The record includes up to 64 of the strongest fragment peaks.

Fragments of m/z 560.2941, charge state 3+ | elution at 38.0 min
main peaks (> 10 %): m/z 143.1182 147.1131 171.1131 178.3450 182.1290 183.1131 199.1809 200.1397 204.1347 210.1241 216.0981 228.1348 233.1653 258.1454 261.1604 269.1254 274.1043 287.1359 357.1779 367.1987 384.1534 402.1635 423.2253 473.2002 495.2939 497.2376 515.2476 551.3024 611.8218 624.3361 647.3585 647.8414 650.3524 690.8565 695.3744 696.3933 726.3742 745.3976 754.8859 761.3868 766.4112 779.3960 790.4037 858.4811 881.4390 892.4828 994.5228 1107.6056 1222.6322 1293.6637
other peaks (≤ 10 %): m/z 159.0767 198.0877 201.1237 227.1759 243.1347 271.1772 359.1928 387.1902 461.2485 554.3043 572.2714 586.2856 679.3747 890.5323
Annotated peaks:
147.11 → y1 +K
204.13 → y2 +G
367.20 → y3 +Y
495.29 → y4 +K
624.34 → y5 +E
695.37 → y6 +A
766.41 → y7 +A
881.44 → y8 +D
994.52 → y9 +L
1107.61 → y10 +I
554.30 → y10++
1222.63 → y11 +D
611.82 → y11++
1293.66 → y12 +A
690.86 → y13++ +S
726.37 → y14++ +A
754.89 → y15++ +G
790.40 → y16++ +A
171.11 → b2 +VA
228.13 → b3 +G
572.27 → b7
210.12 → b3-H2O
647.84 → b14-H2O++
143.12 → a2
200.14 → a3
159.08 → internal AS
198.09 → internal GAS-H2O
199.18 → internal IL-CO
216.10 → internal GAS
227.18 → internal IL
258.15 → internal EK
274.10 → internal SAD
287.14 → internal AGAS
387.19 → internal SADI
Possible peptides:
1. VAGASADILDAAEKYGK 99%
Mods: none
Calculated monoisotopic mass: 1677.8574 Da
Precursor mass error: +1.8 ppm
Matched intensity: 61%
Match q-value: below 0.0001
Measured neutral mass: 1677.860 Da
Order not fixed by the main ion series: none
Likely interfering peptide: QVIENIFEK/2 at m/z 560.31, with y3 423.23, y5 650.35, y6 779.40, y7 892.48

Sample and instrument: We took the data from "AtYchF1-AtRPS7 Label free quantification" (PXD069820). Source species: Arabidopsis thaliana. Digestion: trypsin. Spectra were recorded on Orbitrap Fusion Lumos using HCD fragmentation.